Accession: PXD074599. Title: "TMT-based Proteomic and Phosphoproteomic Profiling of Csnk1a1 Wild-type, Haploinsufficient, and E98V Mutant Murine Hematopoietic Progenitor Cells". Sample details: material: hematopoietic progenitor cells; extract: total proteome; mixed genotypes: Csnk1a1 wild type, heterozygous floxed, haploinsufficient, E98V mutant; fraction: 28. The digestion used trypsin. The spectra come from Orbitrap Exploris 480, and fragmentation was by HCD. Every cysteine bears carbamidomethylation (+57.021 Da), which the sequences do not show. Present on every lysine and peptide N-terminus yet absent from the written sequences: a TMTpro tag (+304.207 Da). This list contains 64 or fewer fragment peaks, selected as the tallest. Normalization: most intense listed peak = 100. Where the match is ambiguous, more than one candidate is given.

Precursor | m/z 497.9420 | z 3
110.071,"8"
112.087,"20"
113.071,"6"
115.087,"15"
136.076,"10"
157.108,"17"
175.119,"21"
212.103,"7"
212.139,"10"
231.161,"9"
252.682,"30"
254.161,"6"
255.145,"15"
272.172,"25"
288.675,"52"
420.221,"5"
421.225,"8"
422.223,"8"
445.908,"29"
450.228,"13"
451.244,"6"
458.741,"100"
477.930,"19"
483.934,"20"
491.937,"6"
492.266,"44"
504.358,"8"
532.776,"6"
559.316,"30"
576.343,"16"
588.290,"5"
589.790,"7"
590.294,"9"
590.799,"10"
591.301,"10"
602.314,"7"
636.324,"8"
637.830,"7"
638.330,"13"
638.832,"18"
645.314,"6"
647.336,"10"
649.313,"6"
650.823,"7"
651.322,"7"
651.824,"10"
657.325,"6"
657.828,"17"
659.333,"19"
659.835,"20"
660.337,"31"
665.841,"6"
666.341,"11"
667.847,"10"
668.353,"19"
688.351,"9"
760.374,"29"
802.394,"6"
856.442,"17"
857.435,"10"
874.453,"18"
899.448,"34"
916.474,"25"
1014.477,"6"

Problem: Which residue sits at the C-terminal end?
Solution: Arginine [R].

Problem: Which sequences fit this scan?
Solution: RDPNNYRPR
Confidence: very strong, 99%
Also possible: n/a

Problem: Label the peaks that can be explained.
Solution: 175.119 y1, 272.172 y2, 916.474 y7, 458.741 y7 2+, 231.161 b1 2+, 576.343 b2, 288.675 b2 2+, 451.244 b5 2+, 532.776 b6 2+, 157.108 y1-H2O, 254.161 y2-H2O, 255.145 y2-NH3, 688.351 y5-NH3, 802.394 y6-NH3, 899.448 y7-NH3, 450.228 y7-NH3 2+, 1014.477 y8-NH3, 559.316 b2-NH3, 602.314 b7-NH3 2+, 491.937 parent-H2O 3+, 492.266 parent-NH3 3+, 212.103 internal PN, 645.314 internal PNNYR, 112.087 Imm-R-NH3, 136.076 Imm-Y

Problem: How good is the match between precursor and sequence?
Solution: We calculate m/z 497.9415, so the error is +1.0 ppm.

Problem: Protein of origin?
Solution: ATP-binding cassette sub-family E member 1 (Abce1, P61222), residues 568 to 576.